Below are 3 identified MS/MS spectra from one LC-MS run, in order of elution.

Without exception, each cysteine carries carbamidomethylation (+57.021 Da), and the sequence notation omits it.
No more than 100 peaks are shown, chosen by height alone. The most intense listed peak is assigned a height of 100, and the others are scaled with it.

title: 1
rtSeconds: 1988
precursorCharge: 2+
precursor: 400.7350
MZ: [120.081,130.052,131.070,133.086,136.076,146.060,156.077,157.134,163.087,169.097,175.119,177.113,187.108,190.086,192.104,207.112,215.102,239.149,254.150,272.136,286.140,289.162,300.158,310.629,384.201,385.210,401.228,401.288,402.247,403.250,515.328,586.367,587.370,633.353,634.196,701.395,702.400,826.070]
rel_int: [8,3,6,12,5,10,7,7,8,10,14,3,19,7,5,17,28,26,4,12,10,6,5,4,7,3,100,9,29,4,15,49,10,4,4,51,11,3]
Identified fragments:
175.119 → y1 +R
289.162 → y2 +N
515.328 → y4 +IL
586.367 → y5 +A
701.395 → y6 +D
215.102 → b2 +VD
286.140 → b3 +A
272.136 → y2-NH3
187.108 → a2
300.158 → internal DAI
587.370 → y5 iso1
702.400 → y6 iso1
Proposed peptide: VDAILNR
Confidence: almost certain
PTMs: none

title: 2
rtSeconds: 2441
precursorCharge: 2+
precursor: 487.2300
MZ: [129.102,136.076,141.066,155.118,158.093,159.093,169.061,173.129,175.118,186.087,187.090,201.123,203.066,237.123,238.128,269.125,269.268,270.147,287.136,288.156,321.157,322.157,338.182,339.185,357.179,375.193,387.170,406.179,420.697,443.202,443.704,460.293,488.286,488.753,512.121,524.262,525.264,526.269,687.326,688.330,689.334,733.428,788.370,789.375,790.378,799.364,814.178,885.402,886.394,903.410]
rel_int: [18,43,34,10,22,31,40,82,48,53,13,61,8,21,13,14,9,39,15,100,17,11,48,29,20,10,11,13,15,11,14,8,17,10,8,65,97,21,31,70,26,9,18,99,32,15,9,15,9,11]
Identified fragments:
175.118 → y1 +R
338.182 → y2 +Y
524.262 → y3 +W
687.326 → y4 +Y
788.370 → y5 +T
186.087 → b2 +AN
287.136 → b3 +T
321.157 → y2-NH3
443.202 → y6-NH3(2+)
169.061 → b2-NH3
269.125 → b3-H2O
158.093 → a2
136.076 → imm. Y
159.093 → imm. W
187.090 → b2 iso1
Proposed peptide: ANTYWYR
Confidence: almost certain
PTMs: none

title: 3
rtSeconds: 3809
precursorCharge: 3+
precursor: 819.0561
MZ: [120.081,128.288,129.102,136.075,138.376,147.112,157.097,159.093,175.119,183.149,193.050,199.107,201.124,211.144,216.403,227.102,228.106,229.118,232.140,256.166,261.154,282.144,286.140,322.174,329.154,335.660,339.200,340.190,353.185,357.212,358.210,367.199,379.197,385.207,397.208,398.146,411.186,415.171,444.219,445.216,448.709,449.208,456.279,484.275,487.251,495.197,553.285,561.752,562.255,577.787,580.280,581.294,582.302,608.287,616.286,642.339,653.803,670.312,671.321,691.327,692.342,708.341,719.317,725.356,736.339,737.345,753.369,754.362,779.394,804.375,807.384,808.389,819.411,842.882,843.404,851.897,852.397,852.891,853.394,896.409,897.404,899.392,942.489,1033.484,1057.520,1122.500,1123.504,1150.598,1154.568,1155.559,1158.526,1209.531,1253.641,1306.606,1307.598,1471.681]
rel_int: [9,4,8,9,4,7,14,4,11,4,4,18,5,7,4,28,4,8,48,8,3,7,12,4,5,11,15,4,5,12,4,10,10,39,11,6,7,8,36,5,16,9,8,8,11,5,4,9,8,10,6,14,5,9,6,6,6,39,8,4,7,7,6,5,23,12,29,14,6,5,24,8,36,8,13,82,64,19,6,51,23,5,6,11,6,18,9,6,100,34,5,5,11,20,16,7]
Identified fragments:
175.119 → y1 +R
232.140 → y2 +G
444.219 → y4 +PD
670.312 → y6 +PE
335.660 → y6(2+)
896.409 → y8 +PE
448.709 → y8(2+)
1122.500 → y10 +PE
561.752 → y10(2+)
1209.531 → y11 +S
1306.606 → y12 +P
653.803 → y12(2+)
851.897 → y16(2+)
415.171 → b4
753.369 → b7 +PLQ
329.154 → y3-H2O
842.882 → y16-H2O(2+)
398.146 → b4-NH3
495.197 → b5-NH3
608.287 → b6-NH3
736.339 → b7-NH3
183.149 → internal PL-CO
199.107 → internal PT
211.144 → internal PL
227.102 → internal PE
282.144 → internal PSP
286.140 → internal TPS
339.200 → internal PLQ
397.208 → internal PPTT
411.186 → internal PSPE
581.294 → internal PPTTPS
159.093 → imm. W
228.106 → internal PE iso1
449.208 → y8(2+) iso1
562.255 → y10(2+) iso1
582.302 → internal PPTTPS iso1
671.321 → y6 iso1
737.345 → b7-NH3 iso1
852.397 → y16(2+) iso1
852.891 → y16(2+) iso2
853.394 → y16(2+) iso3
1123.504 → y10 iso1
1307.598 → y12 iso1
Proposed peptide: WGGNPLQPPTTPSPEPEPEPDGR
Confidence: highly likely
PTMs: none

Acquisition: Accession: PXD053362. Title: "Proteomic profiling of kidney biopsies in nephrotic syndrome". The sample under study is from Homo sapiens. Kidney biopsies from children and adults with idiopathic nephrotic syndrome, classified as minimal change disease or focal segmental glomerulosclerosis across three age groups, were laser-microdissected into glomeruli and tubulointerstitium and analysed by label-free proteomics. The aim was to find proteomic patterns related to histological pattern and age. Experimental condition: material: laser-microdissected kidney biopsy tissue (FFPE); clinical group: idiopathic nephrotic syndrome. Cleaved with trypsin. The spectra come from Orbitrap Exploris 480, and fragmentation was by HCD.